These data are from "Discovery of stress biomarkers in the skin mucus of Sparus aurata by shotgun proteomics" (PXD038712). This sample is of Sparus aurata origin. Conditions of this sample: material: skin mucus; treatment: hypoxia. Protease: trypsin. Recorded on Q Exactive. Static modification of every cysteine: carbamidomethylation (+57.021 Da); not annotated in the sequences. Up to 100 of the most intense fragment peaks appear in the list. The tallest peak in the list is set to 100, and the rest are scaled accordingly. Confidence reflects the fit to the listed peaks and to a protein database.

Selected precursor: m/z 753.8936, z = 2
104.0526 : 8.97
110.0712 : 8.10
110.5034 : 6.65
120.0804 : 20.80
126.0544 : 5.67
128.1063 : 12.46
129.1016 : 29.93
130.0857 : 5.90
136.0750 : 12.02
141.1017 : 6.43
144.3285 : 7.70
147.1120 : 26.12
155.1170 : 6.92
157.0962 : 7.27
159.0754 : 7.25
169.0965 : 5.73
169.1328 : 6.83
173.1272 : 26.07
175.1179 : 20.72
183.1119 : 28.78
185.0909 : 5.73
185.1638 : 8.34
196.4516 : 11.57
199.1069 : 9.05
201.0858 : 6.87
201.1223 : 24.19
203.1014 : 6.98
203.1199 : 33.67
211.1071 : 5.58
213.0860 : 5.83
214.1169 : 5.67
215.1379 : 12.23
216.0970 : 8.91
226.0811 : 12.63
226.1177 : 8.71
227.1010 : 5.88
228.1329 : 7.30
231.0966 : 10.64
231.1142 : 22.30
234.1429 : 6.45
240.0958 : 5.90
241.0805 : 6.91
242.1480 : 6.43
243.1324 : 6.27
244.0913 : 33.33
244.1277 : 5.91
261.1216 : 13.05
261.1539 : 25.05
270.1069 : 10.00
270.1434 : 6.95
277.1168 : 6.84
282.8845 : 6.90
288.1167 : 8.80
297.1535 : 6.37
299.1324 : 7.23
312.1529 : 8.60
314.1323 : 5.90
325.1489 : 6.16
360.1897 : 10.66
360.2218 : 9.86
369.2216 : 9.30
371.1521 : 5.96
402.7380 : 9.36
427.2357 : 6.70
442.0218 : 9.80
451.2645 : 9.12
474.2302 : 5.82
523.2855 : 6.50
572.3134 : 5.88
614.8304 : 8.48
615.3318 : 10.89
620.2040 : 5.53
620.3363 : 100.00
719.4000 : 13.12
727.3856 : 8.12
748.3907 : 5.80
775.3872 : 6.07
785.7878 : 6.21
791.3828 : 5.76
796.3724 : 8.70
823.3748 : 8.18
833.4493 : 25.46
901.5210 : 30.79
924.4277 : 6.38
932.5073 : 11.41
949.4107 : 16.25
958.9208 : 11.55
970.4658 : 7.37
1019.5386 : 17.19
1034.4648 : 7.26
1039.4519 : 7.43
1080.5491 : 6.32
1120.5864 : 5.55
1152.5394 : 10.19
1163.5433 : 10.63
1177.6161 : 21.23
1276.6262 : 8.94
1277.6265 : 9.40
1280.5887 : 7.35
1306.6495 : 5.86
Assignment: VTEGTSVNVPYVNK (firm)
PTMs: none
Chemical formula: C66H107N17O23
Theoretical neutral mass: 1505.7726 Da
Share of listed intensity explained: 38%
Bonds covered: 12 of 13
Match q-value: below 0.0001
Order not shown by the fragments: V1-T2
What each peak is: y1 (147.1120) | y2 (261.1539) | y3 (360.2218) | y4 (523.2855) | y5 (620.3363) | y6 (719.4000) | y7 (833.4493) | y8 (932.5073) | y9 (1019.5386) | y10 (1120.5864) | y11 (1177.6161) | y12 (1306.6495) | b2 (201.1223) | y1-H2O (129.1016) | y1-NH3 (130.0857) | y2-NH3 (244.1277) | b2-H2O (183.1119) | b3-H2O (312.1529) | a2 (173.1272) | internal TEG-H2O (270.1069) | internal TEG (288.1167) | internal VPY (360.1897) | internal NVPY (474.2302) | imm(Y) (136.0750)